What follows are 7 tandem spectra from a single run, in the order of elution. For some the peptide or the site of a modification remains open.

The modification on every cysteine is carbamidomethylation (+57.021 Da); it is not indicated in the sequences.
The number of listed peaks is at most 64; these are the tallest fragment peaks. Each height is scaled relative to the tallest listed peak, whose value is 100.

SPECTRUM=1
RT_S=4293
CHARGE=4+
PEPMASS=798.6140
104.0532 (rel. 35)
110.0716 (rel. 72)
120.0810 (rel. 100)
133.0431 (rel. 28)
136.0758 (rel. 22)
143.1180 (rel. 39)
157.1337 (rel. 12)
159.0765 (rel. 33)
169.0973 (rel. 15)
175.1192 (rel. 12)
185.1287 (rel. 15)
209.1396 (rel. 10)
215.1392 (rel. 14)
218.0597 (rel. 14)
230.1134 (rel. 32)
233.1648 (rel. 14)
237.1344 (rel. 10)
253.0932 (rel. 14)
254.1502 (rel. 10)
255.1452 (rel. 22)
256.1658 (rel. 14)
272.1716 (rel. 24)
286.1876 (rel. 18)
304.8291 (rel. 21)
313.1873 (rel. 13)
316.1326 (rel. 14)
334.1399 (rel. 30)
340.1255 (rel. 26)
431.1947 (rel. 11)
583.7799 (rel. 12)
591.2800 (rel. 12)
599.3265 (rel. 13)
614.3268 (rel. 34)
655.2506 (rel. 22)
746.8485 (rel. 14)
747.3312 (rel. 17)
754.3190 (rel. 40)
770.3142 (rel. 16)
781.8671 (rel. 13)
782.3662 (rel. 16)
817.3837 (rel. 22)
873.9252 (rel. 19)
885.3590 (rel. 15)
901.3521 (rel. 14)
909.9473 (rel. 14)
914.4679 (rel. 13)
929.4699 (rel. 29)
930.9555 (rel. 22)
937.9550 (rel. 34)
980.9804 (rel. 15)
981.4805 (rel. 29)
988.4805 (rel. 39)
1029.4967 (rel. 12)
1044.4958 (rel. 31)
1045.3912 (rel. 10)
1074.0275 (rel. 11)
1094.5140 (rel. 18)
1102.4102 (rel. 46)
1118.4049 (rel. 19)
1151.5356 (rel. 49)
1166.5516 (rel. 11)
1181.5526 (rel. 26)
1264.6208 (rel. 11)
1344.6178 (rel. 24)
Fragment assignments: y1 (175.1192); y2 (272.1716); y5 (599.3265); y8 (914.4679); y9 (1029.4967); y10 (1166.5516); y10++ (583.7799); y18++ (980.9804); b3 (340.1255); b6 (655.2506); b7 (754.3190); b8 (901.3521); b10 (1118.4049); y2-NH3 (255.1452); internal-TGA (230.1134); internal-ALA (256.1658); internal-GALA (313.1873); internal-PM(ox)A (316.1326); Imm-M (104.0532); Imm-H (110.0716); Imm-F (120.0810); Imm-C(cam) (133.0431); Imm-Y (136.0758); y18++ iso1 (981.4805)
Interpretation: DSHPM(ox)AVM(ox)CGITGALAAFYHDSLDVNNPR (very likely, 85%)

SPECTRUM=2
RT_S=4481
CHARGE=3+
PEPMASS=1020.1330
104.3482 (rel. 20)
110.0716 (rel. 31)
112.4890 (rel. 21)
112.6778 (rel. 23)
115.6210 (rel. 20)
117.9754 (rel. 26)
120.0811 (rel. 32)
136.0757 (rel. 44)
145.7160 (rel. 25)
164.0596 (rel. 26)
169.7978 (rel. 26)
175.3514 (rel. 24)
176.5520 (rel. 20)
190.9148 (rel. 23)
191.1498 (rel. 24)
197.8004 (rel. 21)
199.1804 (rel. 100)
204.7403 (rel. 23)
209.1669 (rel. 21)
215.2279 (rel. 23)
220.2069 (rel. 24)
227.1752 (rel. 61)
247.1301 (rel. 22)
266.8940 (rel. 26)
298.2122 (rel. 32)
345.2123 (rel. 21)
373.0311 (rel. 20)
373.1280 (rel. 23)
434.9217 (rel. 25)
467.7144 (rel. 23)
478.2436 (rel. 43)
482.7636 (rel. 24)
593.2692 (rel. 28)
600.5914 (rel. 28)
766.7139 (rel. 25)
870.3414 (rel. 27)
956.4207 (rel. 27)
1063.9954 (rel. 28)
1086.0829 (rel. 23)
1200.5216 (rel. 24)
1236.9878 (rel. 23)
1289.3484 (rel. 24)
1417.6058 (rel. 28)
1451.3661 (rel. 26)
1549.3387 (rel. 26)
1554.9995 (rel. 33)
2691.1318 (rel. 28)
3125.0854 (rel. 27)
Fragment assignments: y4 (478.2436); y5 (593.2692); y8 (956.4207); b2 (227.1752); b3 (298.2122); b2-H2O (209.1669); a2 (199.1804); Imm-H (110.0716); Imm-F (120.0811); Imm-Y (136.0757)
Interpretation: LIAFYDDNGISIDGHVEGWFTDDTAMR (toss-up, 60%)

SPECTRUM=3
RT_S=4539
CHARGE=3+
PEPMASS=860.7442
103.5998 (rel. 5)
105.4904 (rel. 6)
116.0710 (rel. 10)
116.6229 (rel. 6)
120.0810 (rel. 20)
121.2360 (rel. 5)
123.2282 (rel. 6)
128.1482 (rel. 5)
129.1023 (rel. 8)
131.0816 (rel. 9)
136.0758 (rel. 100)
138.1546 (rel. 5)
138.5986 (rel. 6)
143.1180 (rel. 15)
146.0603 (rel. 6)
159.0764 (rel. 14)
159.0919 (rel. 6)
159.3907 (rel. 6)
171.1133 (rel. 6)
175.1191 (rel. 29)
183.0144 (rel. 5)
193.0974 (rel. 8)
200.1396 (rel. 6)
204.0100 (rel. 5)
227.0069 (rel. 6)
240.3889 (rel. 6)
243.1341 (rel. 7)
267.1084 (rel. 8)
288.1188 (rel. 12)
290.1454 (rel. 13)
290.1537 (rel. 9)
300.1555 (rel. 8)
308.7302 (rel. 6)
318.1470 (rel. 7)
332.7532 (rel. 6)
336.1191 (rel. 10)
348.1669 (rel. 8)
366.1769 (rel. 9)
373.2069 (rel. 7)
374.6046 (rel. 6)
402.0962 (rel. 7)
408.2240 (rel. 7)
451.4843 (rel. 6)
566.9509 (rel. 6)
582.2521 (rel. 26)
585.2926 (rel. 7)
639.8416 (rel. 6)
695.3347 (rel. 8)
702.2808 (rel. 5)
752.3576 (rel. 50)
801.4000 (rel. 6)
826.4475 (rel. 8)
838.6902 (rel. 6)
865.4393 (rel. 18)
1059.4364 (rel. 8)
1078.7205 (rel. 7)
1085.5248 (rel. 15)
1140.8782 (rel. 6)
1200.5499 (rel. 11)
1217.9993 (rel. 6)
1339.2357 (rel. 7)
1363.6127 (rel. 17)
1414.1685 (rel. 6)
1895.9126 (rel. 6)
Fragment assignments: y1 (175.1191); y2 (290.1454); y4 (582.2521); y5 (695.3347); y5++ (348.1669); y6 (752.3576); y7 (865.4393); y9 (1085.5248); y10 (1200.5499); y11 (1363.6127); b2 (159.0764); b4 (373.2069); b8 (801.4000); a2 (131.0816); internal-GL-CO (143.1180); internal-GL (171.1133); internal-LE (243.1341); internal-TEG (288.1188); internal-EGL (300.1555); internal-M(ox)GI (318.1470); internal-YDG (336.1191); Imm-Y (136.0758)
Interpretation: SALTEGLEVM(ox)GIYDGYLGLYEDR (near certain, 99%)

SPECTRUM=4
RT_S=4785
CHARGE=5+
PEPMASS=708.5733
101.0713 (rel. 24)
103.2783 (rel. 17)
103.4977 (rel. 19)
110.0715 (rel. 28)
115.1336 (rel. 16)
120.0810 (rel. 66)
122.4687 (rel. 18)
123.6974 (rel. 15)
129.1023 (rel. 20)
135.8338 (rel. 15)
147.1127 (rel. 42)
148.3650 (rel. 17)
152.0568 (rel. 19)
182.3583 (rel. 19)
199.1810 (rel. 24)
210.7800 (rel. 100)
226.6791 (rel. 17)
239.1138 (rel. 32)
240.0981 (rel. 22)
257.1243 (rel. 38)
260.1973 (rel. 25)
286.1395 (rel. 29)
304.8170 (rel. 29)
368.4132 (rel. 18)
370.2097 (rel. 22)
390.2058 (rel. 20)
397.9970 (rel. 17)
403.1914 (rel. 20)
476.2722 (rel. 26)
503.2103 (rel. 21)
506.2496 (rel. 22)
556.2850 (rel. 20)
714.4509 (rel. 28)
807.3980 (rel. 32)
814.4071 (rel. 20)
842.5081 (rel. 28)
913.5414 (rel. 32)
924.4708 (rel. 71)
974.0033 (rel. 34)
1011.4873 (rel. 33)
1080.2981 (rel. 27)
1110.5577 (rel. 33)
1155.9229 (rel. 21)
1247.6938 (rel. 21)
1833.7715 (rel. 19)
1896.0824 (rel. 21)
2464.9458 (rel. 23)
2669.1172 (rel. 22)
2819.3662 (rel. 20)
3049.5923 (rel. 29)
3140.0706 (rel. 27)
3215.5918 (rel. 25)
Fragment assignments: y1 (147.1127); y2 (260.1973); y4 (476.2722); y17++ (924.4708); y18++ (974.0033); b7 (807.3980); b9 (1011.4873); b9++ (506.2496); b10 (1110.5577); y1-H2O (129.1023); b26-H2O (2819.3662); internal-LQQ (370.2097); Imm-Q (101.0713); Imm-H (110.0715); Imm-F (120.0810)
Interpretation: VLDHQDVFGVLLQQVGTTGEIHDYTALISELK (very likely, 90%)

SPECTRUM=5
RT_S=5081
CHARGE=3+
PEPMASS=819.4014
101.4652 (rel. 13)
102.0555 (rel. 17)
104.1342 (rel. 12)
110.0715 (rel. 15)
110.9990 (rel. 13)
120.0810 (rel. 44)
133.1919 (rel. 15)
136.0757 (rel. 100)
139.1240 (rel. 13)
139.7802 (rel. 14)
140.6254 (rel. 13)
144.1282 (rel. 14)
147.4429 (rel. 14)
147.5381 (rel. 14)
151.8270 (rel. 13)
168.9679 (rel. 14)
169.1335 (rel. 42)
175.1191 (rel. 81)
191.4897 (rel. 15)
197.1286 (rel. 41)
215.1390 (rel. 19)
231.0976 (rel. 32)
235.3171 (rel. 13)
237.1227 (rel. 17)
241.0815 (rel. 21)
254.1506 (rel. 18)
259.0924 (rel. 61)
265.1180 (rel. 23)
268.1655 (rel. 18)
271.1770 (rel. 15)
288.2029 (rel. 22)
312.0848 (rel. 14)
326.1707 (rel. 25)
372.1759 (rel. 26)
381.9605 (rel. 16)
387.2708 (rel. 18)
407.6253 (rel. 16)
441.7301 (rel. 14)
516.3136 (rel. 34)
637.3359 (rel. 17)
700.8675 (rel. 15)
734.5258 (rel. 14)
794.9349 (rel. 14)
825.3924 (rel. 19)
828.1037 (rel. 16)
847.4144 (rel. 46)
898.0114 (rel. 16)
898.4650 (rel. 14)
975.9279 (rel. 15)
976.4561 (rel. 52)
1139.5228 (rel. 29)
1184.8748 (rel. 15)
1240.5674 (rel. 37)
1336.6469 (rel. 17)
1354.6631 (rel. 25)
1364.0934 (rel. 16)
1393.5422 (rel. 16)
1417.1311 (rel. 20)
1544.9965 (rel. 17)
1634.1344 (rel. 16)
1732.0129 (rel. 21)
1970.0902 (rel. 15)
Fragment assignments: y1 (175.1191); y2 (288.2029); y3 (387.2708); y4 (516.3136); y7 (847.4144); y8 (976.4561); y9 (1139.5228); y10 (1240.5674); b2 (259.0924); b3 (372.1759); y2-NH3 (271.1770); b2-H2O (241.0815); a1 (102.0555); a2 (231.0976); internal-PV-CO (169.1335); internal-PV (197.1286); internal-LT (215.1390); internal-TY-CO (237.1227); internal-GPV (254.1506); internal-TY (265.1180); Imm-F (120.0810); Imm-Y (136.0757)
Interpretation: EEIFGPVMSILTYESEDEVIR (near certain, 99%)

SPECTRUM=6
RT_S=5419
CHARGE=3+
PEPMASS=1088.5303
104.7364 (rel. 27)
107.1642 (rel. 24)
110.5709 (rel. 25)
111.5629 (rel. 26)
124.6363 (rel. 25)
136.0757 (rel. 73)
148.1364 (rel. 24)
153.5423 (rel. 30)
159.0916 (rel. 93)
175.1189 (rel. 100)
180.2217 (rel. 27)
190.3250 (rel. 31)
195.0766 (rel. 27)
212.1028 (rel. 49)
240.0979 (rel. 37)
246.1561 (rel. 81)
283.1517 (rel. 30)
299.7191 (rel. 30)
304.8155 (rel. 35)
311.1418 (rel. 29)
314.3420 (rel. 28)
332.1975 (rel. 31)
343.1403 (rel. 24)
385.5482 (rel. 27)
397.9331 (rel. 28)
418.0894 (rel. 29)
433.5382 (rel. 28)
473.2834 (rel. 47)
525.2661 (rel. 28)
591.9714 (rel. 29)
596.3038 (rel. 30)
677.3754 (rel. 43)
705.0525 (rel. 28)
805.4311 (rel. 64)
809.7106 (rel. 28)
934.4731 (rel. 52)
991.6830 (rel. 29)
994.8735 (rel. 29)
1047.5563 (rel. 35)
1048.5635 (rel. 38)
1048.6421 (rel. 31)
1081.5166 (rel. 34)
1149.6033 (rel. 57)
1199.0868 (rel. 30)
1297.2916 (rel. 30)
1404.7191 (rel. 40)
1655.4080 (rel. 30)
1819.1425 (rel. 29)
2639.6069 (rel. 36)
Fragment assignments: y1 (175.1189); y2 (246.1561); y4 (473.2834); y6 (677.3754); y7 (805.4311); y8 (934.4731); y9 (1047.5563); y12 (1404.7191); b2 (212.1028); b5 (525.2661); b6 (596.3038); b11 (1081.5166); b2-NH3 (195.0766); Imm-Y (136.0757); Imm-W (159.0916); y9 iso1 (1048.5635)
Interpretation: NPALEAAALDDIYWGCVQQTLEQGFNIAR (very likely, 90%)

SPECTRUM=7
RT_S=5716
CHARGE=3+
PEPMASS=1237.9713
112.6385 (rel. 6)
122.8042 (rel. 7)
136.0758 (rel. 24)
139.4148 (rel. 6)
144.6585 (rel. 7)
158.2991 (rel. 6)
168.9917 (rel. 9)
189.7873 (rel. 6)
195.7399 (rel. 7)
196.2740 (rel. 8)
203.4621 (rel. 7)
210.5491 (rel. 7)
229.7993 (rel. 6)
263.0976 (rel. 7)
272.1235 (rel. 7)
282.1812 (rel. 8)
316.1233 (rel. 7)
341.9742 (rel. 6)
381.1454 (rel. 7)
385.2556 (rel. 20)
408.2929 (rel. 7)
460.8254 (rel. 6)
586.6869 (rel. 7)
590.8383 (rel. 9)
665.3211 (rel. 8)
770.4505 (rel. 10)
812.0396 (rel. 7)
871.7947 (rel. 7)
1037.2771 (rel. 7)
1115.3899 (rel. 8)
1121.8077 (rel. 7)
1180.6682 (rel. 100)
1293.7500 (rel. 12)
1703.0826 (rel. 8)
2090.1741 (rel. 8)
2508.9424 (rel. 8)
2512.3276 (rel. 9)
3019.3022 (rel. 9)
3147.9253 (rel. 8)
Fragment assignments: y3 (385.2556); y7 (770.4505); y11 (1180.6682); y11++ (590.8383); y12 (1293.7500); internal-IPA (282.1812); Imm-Y (136.0758)
Interpretation: AYSETSTVDIVTGADVLEYYAGLIPALEGSQIPLR (toss-up, 60%)

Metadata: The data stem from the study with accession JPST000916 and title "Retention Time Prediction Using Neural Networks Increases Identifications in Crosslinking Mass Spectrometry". Sample from Escherichia coli. The study develops a neural network (xiRT) to predict chromatographic retention times of crosslinked peptides and uses them to rescore crosslink identifications. Data come from a DSS-crosslinked E. coli lysate separated by SEC, SCX, hSAX and reversed-phase chromatography, and from a crosslinked Fanconi anaemia monoubiquitin ligase complex separated by SCX and reversed phase. Conditions of this sample: strain: K-12 BW25113; material: cell lysate (soluble high molecular weight proteome); treatment: crosslinked with disuccinimidyl suberate; extract: SEC fractions pooled, SCX and hSAX fractionation; fraction: SCX 18, hSAX 10. Enzyme: trypsin. MS used: Q Exactive.